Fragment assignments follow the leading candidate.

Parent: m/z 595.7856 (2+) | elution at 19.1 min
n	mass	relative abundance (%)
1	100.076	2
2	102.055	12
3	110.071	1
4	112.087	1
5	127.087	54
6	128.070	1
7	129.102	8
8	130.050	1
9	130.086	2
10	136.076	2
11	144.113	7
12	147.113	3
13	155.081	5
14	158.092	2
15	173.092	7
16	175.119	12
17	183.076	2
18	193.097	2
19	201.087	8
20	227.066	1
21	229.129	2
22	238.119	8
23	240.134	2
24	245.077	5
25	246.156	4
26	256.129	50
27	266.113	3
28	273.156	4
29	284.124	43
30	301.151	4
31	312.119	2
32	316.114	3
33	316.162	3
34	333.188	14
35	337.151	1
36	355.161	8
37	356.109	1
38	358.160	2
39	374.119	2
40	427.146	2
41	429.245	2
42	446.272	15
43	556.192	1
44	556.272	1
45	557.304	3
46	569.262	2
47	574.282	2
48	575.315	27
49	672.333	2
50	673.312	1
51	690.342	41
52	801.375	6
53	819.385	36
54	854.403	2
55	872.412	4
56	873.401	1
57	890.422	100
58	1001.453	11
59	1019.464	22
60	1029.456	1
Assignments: {"immonium E": 102.055, "immonium R-NH3": 112.087, "a1": 144.113, "y1-NH3": 158.092, "internal EA-CO": 173.092, "y1": 175.119, "internal EA-H2O": 183.076, "internal EA": 201.087, "internal ED-H2O": 227.066, "y2-NH3": 229.129, "internal ED": 245.077, "y2": 246.156, "a2": 273.156, "b2-NH3": 284.124, "b2": 301.151, "internal AED": 316.114, "y3-NH3": 316.162, "y3": 333.188, "b3-NH3": 355.161, "internal EDE-H2O": 356.109, "internal DEL": 358.160, "internal EDE": 374.119, "y4-NH3": 429.245, "y4": 446.272, "y5-H2O": 557.304, "y5": 575.315, "y6-H2O": 672.333, "y6-NH3": 673.312, "y6": 690.342, "y7-H2O": 801.375, "y7": 819.385, "y8-H2O": 872.412, "y8-NH3": 873.401, "y8": 890.422, "y9-H2O": 1001.453, "y9": 1019.464}
Sequence: (carb)-KEAEDELSAR
ID confidence: confident
PTMs: carbamylation on the N-terminus; Error: -0.7 ppm; Share of listed intensity explained: 73%; Species: Homo sapiens; Residues the ladder does not order: none

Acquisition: Sample species: Homo sapiens. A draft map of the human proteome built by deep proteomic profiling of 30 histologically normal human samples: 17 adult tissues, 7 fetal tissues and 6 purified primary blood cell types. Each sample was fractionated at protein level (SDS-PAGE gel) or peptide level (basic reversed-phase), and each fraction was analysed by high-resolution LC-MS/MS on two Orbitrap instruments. Sample conditions: clinical group: histologically normal; time: adult; material: adrenal gland; extract: basic reversed-phase peptide fractionation; method: basic reversed-phase fractionation, LTQ Orbitrap Velos; fraction: 18. Proteolysis: trypsin. The data were collected using HCD fragmentation.